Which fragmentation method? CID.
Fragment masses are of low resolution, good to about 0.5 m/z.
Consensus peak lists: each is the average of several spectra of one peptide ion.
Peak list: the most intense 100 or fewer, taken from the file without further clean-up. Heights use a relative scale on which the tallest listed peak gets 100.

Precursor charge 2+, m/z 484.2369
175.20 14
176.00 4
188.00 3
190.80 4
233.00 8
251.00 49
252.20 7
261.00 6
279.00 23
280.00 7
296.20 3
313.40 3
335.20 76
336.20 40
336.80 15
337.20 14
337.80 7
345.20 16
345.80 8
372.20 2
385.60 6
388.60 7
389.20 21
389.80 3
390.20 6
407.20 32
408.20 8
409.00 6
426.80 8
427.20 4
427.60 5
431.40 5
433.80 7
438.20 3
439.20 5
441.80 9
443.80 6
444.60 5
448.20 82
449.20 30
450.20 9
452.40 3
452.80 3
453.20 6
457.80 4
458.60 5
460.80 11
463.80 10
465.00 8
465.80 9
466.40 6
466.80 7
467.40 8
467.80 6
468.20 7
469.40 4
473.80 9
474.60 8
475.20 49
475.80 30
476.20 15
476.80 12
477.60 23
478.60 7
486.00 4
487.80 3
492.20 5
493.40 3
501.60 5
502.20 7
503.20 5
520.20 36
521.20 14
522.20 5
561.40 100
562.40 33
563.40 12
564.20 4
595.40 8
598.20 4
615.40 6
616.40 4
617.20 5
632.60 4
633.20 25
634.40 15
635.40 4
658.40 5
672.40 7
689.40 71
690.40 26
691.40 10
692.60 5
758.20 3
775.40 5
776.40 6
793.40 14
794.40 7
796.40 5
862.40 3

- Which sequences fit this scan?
  DYQLLC(+57.02)R (99%)

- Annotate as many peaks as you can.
  561.40 y4, 448.20 y3, 335.20 y2, 689.40 y5, 251.00 a2, 475.20 prec-H2O^2, 520.20 b4, 562.40 y4 13C, 407.20 b3, 449.20 y3 13C, 690.40 y5 13C, 633.20 b5, 279.00 b2, 389.20 b3-H2O, 345.20 y5^2, 793.40 b6, 521.20 b4 13C, 175.20 y1, 408.20 b3 13C, 794.40 b6 13C, 502.20 b4-H2O, 776.40 b6-NH3, 615.40 b5-H2O, 775.40 b6-H2O

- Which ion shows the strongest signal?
  m/z 561.40 is y4: the last 4 residues (LLCR), charge 1+.